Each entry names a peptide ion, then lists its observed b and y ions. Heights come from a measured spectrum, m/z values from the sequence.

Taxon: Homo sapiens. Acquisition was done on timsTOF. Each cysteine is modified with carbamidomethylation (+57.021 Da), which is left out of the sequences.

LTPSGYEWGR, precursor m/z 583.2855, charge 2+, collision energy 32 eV
215.139 -> I=21 b(2)
418.220 -> I=68 y(3)
547.262 -> I=25 y(4)
710.326 -> I=29 y(5)
767.347 -> I=44 y(6)
854.379 -> I=100 y(7)
934.430 -> I=20 b(8)
951.432 -> I=52 y(8)
1052.480 -> I=25 y(9)

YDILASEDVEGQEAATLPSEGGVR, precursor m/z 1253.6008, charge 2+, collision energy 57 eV
279.098 -> I=19 b(2)
331.209 -> I=67 y(3)
388.230 -> I=74 y(4)
392.182 -> I=64 b(3)
505.266 -> I=44 b(4)
517.273 -> I=39 y(5)
576.303 -> I=65 b(5)
604.305 -> I=33 y(6)
663.335 -> I=28 b(6)
701.358 -> I=62 y(7)
814.442 -> I=30 y(8)
907.404 -> I=37 b(8)
915.489 -> I=81 y(9)
986.527 -> I=100 y(10)
1006.473 -> I=25 b(9)
1057.564 -> I=87 y(11)
1135.515 -> I=6 b(10)
1186.606 -> I=6 y(12)
1320.595 -> I=22 b(12)
1371.686 -> I=24 y(14)

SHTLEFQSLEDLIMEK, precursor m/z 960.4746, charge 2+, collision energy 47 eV
326.146 -> I=48 b(3)
407.196 -> I=39 y(3)
520.280 -> I=100 y(4)
568.273 -> I=60 b(5)
633.364 -> I=58 y(5)
715.341 -> I=47 b(6)
748.391 -> I=48 y(6)
843.400 -> I=82 b(7)
877.434 -> I=54 y(7)
990.518 -> I=8 y(8)
1287.585 -> I=79 b(11)
1352.677 -> I=38 y(11)
1594.803 -> I=9 y(13)

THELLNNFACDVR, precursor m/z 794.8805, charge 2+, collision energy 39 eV
239.114 -> I=62 b(2)
368.156 -> I=50 b(3)
389.214 -> I=44 y(3)
481.241 -> I=33 b(4)
594.325 -> I=60 b(5)
620.282 -> I=44 y(5)
767.350 -> I=21 y(6)
881.393 -> I=76 y(7)
969.479 -> I=40 b(8)
995.436 -> I=100 y(8)
1108.520 -> I=50 y(9)
1221.604 -> I=44 y(10)
1315.574 -> I=33 b(11)

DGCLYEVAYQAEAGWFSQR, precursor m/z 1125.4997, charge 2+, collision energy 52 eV
390.210 -> I=35 y(3)
446.170 -> I=99 b(4)
851.416 -> I=63 y(7)
908.382 -> I=100 b(8)
1470.621 -> I=72 b(13)

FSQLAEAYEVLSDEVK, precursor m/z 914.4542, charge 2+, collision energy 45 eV
363.166 -> I=79 b(3)
476.250 -> I=50 b(4)
547.287 -> I=41 b(5)
577.283 -> I=41 y(5)
676.330 -> I=29 b(6)
690.367 -> I=100 y(6)
747.367 -> I=65 b(7)
789.435 -> I=83 y(7)
910.430 -> I=44 b(8)
918.478 -> I=37 y(8)
1081.541 -> I=50 y(9)
1152.578 -> I=92 y(10)
1281.621 -> I=45 y(11)
1352.658 -> I=33 y(12)

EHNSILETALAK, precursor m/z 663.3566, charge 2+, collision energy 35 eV
218.150 -> I=58 y(2)
267.109 -> I=81 b(2)
331.234 -> I=100 y(3)
381.152 -> I=92 b(3)
468.184 -> I=64 b(4)
503.319 -> I=40 y(5)
581.268 -> I=98 b(5)
632.361 -> I=48 y(6)
694.352 -> I=18 b(6)
745.445 -> I=33 y(7)
823.394 -> I=69 b(7)
858.529 -> I=55 y(8)
924.442 -> I=60 b(8)
945.562 -> I=67 y(9)
995.479 -> I=59 b(9)
1059.604 -> I=49 y(10)
1108.563 -> I=34 b(10)
1179.600 -> I=55 b(11)

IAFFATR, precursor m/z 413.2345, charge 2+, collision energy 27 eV
276.167 -> I=59 y(2)
347.204 -> I=100 y(3)
494.272 -> I=70 y(4)
641.341 -> I=25 y(5)
712.378 -> I=50 y(6)